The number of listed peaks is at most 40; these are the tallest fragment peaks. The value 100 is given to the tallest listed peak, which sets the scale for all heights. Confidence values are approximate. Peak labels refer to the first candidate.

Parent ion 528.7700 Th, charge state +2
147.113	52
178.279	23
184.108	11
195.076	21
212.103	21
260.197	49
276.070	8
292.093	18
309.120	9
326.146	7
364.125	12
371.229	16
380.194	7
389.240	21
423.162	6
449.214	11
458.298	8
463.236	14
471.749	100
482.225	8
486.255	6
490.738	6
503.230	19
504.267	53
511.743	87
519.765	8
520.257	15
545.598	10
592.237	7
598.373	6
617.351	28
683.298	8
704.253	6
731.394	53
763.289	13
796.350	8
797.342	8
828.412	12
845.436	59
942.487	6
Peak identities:
* 147.113 = y1
* 260.197 = y2
* 389.240 = y3
* 504.267 = y4
* 617.351 = y5
* 731.394 = y6
* 845.436 = y7
* 942.487 = y8
* 471.749 = y8²⁺
* 212.103 = b2
* 326.146 = b3
* 797.342 = b7
* 371.229 = y3-H2O
* 486.255 = y4-H2O
* 828.412 = y7-NH3
* 463.236 = y8-NH3²⁺
* 195.076 = b2-NH3
* 309.120 = b3-NH3
* 423.162 = b4-NH3
* 184.108 = a2
* 519.765 = p-H2O²⁺
* 520.257 = p-NH3²⁺
* 683.298 = internal-PNNLDE
Best candidate: NPNNLDEIK (prob. 99%)
Chemical formula: C44H73N13O17; Monoisotopic mass: 1055.5247 Da; Bonds covered: 8 of 8; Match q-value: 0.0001; Order not fixed by the main ion series: none

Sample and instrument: Species listed for the study: Homo sapiens and Mus musculus. The sample: genotype: JMJD5 wild type. Enzymatic digestion was performed using trypsin. Mass spectrometer: Orbitrap Fusion Lumos. Fragmentation method: HCD.